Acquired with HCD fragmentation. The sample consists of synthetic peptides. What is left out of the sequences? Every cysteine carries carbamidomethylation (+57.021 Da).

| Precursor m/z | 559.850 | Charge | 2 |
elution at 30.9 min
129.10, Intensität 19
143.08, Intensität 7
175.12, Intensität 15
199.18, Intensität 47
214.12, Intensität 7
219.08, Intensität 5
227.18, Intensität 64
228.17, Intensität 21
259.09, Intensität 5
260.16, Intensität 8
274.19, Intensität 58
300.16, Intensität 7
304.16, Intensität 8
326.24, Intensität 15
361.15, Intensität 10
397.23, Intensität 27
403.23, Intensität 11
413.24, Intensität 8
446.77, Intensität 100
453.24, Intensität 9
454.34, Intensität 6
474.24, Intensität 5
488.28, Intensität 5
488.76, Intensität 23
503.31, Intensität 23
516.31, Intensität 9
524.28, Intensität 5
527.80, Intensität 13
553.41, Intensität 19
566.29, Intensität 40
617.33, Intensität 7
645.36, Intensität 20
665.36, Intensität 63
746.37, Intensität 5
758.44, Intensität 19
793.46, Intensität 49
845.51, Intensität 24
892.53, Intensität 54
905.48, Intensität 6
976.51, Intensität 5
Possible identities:
* LIVKVYEVR | 0.99
Mods: none
Monoisotopic mass: 1117.6859 Da
Measured neutral mass: 1117.685 Da
Residues the ladder does not order: none
Peak assignments:
  175.12 y1
  274.19 y2
  403.23 y3
  566.29 y4
  665.36 y5
  793.46 y6
  397.23 y6 2+
  892.53 y7
  446.77 y7 2+
  503.31 y8 2+
  227.18 b2
  326.24 b3
  454.34 b4
  553.41 b5
  845.51 b7
  199.18 a2
  228.17 int. VK